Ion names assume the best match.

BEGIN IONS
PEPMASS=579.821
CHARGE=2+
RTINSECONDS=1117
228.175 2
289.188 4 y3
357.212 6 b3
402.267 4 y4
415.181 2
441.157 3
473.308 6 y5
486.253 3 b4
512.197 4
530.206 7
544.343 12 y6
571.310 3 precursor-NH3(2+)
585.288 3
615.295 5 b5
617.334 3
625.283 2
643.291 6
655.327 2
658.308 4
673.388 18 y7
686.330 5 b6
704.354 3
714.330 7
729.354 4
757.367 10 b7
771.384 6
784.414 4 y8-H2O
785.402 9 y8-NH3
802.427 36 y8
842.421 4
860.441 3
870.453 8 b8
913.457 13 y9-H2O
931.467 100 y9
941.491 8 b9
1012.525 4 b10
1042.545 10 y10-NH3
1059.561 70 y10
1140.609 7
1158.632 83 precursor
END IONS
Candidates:
1. VKEEEAALAAK (0.99)
PTMs: none
Explained intensity: 86%
Backbone bonds with an ion: 10 of 10
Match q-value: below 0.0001
Species: Homo sapiens
Measured neutral mass: 1157.627 Da

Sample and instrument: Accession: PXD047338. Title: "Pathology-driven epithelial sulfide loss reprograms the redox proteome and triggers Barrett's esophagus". The material is from Homo sapiens. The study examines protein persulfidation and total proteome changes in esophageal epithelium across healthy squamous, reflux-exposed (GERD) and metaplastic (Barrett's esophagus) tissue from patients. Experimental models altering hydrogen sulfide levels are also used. Sample details: material: esophageal biopsy. Proteins were cut into peptides with trypsin. Acquisition was done on timsTOF Pro 2.